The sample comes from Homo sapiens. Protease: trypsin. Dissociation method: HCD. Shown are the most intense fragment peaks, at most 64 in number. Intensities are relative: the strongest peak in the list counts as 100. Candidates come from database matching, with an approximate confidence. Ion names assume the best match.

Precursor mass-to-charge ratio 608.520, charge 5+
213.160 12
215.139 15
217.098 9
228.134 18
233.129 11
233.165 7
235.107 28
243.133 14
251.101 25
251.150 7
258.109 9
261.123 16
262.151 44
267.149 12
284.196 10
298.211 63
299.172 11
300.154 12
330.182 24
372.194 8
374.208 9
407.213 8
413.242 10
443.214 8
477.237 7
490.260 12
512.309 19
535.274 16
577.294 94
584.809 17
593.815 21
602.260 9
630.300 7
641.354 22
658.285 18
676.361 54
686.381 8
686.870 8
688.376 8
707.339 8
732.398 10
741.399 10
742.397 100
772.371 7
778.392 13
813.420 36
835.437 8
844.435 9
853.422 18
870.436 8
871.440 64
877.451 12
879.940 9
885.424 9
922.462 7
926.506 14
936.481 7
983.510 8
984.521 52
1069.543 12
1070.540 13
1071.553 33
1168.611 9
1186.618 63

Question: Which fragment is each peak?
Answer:
262.151,y2 +SR
490.260,y4 +VE
577.294,y5 +S
676.361,y6 +V
813.420,y7 +H
407.213,y7 2+
926.506,y8 +L
1186.618,y10 +PY
593.815,y10 2+
261.123,b4 2+
885.424,b7 +HIN
443.214,b7 2+
1069.543,b9 +LA
535.274,b9 2+
1168.611,b10 +V
584.809,b10 2+
641.354,b11 2+ +L
1071.553,y9-H2O
870.436,y16-H2O 2+
213.160,internal-VL
228.134,internal-IN
251.150,internal-HI
258.109,internal-ADA
284.196,internal-LAV
299.172,internal-NLA
300.154,internal-LAD
374.208,internal-PYL
1070.540,b9 isotope

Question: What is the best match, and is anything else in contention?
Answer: YKNDHINLAVLADAEGKPYLHVSVESR (firm, 99%)

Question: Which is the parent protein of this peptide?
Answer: Uncharacterized protein KIAA2013 (KIAA2013, Q8IYS2), residues 488 to 514.

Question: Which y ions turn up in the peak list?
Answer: y2, y4, y5, y6, y7, y8 and y10.

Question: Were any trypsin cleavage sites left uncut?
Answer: 1 skipped, after K2.

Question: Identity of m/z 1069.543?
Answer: The peak at m/z 1069.543 is the ion b9, which here means the first 9 residues (YKNDHINLA), charge 1+.